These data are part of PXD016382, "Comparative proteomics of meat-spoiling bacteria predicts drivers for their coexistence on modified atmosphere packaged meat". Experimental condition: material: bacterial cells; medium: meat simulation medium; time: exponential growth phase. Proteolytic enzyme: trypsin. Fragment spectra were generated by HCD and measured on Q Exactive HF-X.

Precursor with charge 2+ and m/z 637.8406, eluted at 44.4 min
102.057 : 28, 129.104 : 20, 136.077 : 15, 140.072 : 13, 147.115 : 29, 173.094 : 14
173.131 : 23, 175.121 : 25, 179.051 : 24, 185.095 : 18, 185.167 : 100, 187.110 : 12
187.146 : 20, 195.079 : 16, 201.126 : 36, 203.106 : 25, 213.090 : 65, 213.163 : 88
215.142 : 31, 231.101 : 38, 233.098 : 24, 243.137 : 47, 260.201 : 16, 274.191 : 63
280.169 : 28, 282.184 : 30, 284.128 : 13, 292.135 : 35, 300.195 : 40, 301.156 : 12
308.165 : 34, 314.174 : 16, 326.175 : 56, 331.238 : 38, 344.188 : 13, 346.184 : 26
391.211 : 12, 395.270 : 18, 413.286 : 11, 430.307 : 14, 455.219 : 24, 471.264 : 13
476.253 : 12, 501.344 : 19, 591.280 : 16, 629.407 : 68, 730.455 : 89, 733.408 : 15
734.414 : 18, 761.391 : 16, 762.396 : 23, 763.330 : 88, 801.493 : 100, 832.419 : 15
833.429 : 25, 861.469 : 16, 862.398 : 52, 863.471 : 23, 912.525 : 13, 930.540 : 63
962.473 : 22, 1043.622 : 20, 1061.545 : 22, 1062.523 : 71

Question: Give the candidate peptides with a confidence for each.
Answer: LVSLVGDDSDVR
Confidence: near certain
Next best: none

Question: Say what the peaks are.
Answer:
ion	m/z
y1	175.121
a2	185.167
b2	213.163
y2	274.191
b3-H2O	282.184
b3	300.195
b4-H2O	395.270
y4	476.253
y5	591.280
y7	763.330
y8	862.398
y10	1062.523
Another precursor seems to contribute: ETLEATGAAVALK (2+, m/z 637.36): y1 147.115, b2 231.101, y2 260.201, y3 331.238, b3 344.188, y4 430.307, y5 501.344, y7 629.407, y8 730.455, y9 801.493, y10 930.540, y11 1043.622